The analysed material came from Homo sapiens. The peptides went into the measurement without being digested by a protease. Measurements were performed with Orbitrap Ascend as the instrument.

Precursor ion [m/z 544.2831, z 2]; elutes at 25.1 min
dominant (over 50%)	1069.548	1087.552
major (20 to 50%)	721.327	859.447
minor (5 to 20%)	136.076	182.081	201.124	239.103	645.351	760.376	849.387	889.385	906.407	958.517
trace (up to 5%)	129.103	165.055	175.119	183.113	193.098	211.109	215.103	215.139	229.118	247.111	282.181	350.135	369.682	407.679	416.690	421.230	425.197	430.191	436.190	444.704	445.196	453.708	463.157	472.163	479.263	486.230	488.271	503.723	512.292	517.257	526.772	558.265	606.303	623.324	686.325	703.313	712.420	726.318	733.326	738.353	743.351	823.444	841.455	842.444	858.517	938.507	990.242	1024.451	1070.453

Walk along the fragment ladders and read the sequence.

The precursor appears at m/z 544.2831 with charge 2+; its neutral mass is 1086.552 Da.

Start at 19.018 (water plus a proton) and follow the y series from the C-terminus:
y2 247.111: +228.093 = a gap that may be D + L/I, or E + V, or M + P, or N + N (this step gives no order)
y4 517.257: +270.146 = a gap that may be N + R (this step gives no order)
y5 645.351: +128.094 = K
y6 760.376: +115.025 = D
y7 859.447: +99.071 = V
y8 958.517: +99.070 = V
Step from the last y ion to MH+: 129.04 = E

Take a proton (1.007) as the start and read the b series from the N-terminus:
b2 229.118: +228.111 = a gap that may be D + L/I, or E + V, or M + P (this step gives no order)
b(n) 841.455: +612.337 = residues left unassigned
b(n) 938.507: +97.052 = P
From the end of the b ladder to the whole peptide (MH+, less water): 131.04 = M

Partial sequence: EVVDK[gap 270.146]PM.

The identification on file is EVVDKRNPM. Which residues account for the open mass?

- RN: calculated 270.144, observed 270.146
Peptide mass: 1086.549 Da (calculated).

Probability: 99%
Labelled peaks:
ion	m/z
precursor	1087.552
y7	859.447
y5	645.351
y6	760.376
a2	201.124
y8	958.517
y2	247.111
b8	938.507
b2	229.118
b7	841.455
y6-17	743.351
y4	517.257
b2-18	211.109
b7-18	823.444
b7^2	421.230